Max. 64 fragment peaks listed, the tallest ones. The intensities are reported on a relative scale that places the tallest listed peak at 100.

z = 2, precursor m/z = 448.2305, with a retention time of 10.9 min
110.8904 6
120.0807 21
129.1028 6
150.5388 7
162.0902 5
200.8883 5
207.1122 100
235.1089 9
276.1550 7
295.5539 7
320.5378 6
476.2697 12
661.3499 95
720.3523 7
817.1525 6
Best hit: SFGQSLEK [fairly high]
Mods: none | Cleavages seen: 3 of 7 | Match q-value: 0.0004
Annotated peaks: 120.0807 is Imm-F, 129.1028 is y1-H2O, 207.1122 is a2, 235.1089 is b2, 276.1550 is y2, 476.2697 is y4, 661.3499 is y6

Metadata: The sample originates from Eubacterium maltosivorans. Proteolysis was carried out with trypsin. The peptide ions were fragmented by HCD; the mass spectrometer was Orbitrap Exploris 480.